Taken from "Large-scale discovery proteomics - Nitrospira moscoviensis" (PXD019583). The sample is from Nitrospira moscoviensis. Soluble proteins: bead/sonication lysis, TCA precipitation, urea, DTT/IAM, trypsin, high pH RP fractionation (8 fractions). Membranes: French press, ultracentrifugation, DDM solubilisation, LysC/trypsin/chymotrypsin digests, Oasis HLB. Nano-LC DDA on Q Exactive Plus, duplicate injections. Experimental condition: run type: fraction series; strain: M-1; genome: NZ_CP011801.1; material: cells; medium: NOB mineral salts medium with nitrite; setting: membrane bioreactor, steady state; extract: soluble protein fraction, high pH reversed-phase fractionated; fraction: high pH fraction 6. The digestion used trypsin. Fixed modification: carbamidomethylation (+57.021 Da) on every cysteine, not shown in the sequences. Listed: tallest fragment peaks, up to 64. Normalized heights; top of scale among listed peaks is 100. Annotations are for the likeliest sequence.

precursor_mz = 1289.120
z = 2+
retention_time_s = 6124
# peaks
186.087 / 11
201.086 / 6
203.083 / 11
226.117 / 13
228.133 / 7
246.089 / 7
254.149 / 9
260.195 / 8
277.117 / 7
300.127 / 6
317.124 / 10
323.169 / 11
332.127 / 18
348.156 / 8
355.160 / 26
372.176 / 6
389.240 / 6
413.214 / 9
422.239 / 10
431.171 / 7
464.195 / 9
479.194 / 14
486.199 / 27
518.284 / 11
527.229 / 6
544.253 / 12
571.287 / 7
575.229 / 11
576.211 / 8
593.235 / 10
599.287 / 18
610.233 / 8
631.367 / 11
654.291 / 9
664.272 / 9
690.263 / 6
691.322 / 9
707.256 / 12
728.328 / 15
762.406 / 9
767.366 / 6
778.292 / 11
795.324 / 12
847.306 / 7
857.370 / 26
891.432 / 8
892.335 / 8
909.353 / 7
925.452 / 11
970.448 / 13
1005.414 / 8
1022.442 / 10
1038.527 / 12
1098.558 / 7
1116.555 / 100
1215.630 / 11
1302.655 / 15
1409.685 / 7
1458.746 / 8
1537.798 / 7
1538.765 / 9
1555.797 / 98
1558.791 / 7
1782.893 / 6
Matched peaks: int. NA = 186.087, int. AE = 201.086, b2 = 203.083, int. PQ = 226.117, int. NI = 228.133, int. MN = 246.089, int. PGV = 254.149, y2 = 260.195, int. EF = 277.117, int. NAN = 300.127, int. MNA = 317.124, b3 = 332.127, int. AEF = 348.156, int. PQE = 355.160, int. IEE = 372.176, y3 = 389.240, int. NANI = 413.214, int. MNAN = 431.171, int. FMNA = 464.195, b4 = 479.194, int. PQEM = 486.199, y4 = 518.284, int. PQEMI = 599.287, b5 = 610.233, y5 = 631.367, b6-17 = 707.256, int. PQEMIE = 728.328, y6 = 762.406, b7-17 = 778.292, b7 = 795.324, y7 = 891.432, b8-17 = 892.335, b8 = 909.353, b9-17 = 1005.414, b9 = 1022.442, y9-18 = 1098.558, y9 = 1116.555, y10 = 1215.630, y11 = 1302.655, y13 = 1458.746, y14-18 = 1537.798, y14-17 = 1538.765, y14 = 1555.797
Suggested sequence: MAEFMNANIPGVSVPQEMIEELK
Probability: 99%
Close rivals: n/a
Modified residues: none; Calculated monoisotopic mass: 2576.2325 Da; Share of listed intensity explained: 76%; Cleavages seen: 17 of 22; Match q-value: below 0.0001; Species: Nitrospira moscoviensis; Observed mass: 2576.225 Da; Stretches of unproven order: M1-A2, N6-A7, G11-V12, P15-Q16, L22-K23